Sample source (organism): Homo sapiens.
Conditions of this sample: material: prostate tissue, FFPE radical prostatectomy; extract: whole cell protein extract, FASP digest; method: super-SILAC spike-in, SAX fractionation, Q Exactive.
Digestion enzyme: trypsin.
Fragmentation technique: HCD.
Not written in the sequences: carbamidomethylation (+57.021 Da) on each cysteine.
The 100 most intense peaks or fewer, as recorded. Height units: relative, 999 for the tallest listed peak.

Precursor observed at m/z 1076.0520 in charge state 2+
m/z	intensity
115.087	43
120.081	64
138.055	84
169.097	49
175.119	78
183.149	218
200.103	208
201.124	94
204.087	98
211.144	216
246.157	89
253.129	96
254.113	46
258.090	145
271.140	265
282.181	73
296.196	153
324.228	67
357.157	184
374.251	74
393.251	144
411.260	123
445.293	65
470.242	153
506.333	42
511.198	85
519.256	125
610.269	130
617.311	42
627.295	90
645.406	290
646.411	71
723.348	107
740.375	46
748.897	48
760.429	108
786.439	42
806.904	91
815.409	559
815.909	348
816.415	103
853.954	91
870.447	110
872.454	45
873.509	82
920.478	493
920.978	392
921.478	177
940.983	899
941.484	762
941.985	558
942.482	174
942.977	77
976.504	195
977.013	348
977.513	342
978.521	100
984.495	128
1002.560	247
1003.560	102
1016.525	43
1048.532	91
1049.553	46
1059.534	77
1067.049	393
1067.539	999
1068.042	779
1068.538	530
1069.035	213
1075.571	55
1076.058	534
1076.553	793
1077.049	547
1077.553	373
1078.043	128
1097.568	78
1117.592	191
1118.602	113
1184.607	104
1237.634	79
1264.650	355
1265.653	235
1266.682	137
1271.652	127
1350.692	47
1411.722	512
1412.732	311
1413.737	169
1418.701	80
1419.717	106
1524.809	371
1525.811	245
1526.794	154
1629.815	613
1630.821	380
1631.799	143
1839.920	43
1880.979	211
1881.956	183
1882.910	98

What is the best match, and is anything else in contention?
  QAAPCVLFFDELDSIAKAR - very strong

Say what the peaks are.
y1+ +R at 175.119, y2+ +A at 246.157, y3+ +K at 374.251, y4+ +A at 445.293, y6+ +SI at 645.406, y7+ +D at 760.429, y8+ +L at 873.509, y9+ +E at 1002.560, y10+ +D at 1117.592, y11+ +F at 1264.650, y12+ +F at 1411.722, y13+ +L at 1524.809, y16+ +PCV at 1880.979, y16++ at 940.983, y17++ +A at 976.504, b2+ +QA at 200.103, b3+ +A at 271.140, b6+ +PCV at 627.295, b7+ +L at 740.375, b3-H2O+ at 253.129, b3-NH3+ at 254.113, b5-NH3+ at 511.198, b6-NH3+ at 610.269, b7-NH3+ at 723.348, precursor-H2O++ at 1067.049, precursor-NH3++ at 1067.539, int(AP) at 169.097, int(SI) at 201.124, int(PC) at 258.090, int(PCV) at 357.157, int(PCVL) at 470.242, int(PCVLF) at 617.311, imm. F at 120.081, y6+ 13C at 646.411, y16++ 13C at 941.484, y16++ 13C2 at 941.985, y16++ 13C3 at 942.482, y17++ 13C at 977.013, y17++ 13C2 at 977.513, y9+ 13C at 1003.560, precursor-NH3++ 13C at 1068.042, precursor-NH3++ 13C2 at 1068.538, precursor-NH3++ 13C3 at 1069.035, y10+ 13C at 1118.602, y11+ 13C at 1265.653, y12+ 13C at 1412.732, y12+ 13C2 at 1413.737, y13+ 13C at 1525.811

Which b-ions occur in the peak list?
b2, b3, b6 and b7.